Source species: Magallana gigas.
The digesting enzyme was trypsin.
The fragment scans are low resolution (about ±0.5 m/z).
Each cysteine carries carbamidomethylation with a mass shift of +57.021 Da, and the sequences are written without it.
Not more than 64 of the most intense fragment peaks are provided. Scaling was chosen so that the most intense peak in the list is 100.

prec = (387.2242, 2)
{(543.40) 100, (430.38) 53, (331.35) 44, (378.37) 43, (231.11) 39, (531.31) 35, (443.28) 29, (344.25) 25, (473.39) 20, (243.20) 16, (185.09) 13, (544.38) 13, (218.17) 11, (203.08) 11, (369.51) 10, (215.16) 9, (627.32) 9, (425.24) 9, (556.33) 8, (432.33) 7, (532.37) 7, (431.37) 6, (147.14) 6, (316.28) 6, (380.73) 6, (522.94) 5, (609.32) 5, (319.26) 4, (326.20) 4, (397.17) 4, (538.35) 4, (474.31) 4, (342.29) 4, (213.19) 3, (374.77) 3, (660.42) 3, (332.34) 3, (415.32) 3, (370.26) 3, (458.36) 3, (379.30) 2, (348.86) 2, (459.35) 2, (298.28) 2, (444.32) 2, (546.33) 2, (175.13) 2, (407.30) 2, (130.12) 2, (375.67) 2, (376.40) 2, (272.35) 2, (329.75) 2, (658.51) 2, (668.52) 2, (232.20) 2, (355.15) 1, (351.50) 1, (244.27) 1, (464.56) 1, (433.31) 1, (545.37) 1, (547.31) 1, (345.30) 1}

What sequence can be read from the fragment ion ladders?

The neutral mass of the precursor (m/z 387.2242, 2+) is 772.434 Da.

y fragments, read from the C-terminus, starting with one water and one proton (19.018):
y1 147.14: +128.12 = K/Q
y2 218.17: +71.03 = A
y3 331.35: +113.18 = L/I
y4 430.38: +99.03 = V
y5 543.40: +113.02 = L/I
How far from the last y ion to MH+? 230.04 = maybe D + D, or E + T, or M + V; order not shown

b series | from N-terminus | start H+ (1.007):
b2 231.11: +230.10 = maybe D + D, or E + T, or M + V; order not shown
b3 344.25: +113.14 = L/I
b4 443.28: +99.03 = V
b5 556.33: +113.05 = L/I
b6 627.32: +70.99 = A
Step from the last b ion to MH+ less water: 128.11 = K/Q

So far the sequence reads (230.10 Da)LVLA(K/Q), with masses in place of the unread parts. L = Leu or Ile.

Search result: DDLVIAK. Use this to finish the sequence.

The gap of 230.10 is DD, calculated 230.054.
Peptide mass: 772.433 Da (calculated).

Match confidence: high, 99%
Assigned peaks:
y1	147.14
a2	203.08
b2-H2O	213.19
y2	218.17
b2	231.11
a3	316.28
b3-H2O	326.20
y3	331.35
b3	344.25
p-H2O++	378.37
b4-H2O	425.24
y4	430.38
y4 iso1	431.37
b4	443.28
b4 iso1	444.32
b5-H2O	538.35
y5	543.40
y5 iso1	544.38
b5	556.33
b6-H2O	609.32
b6	627.32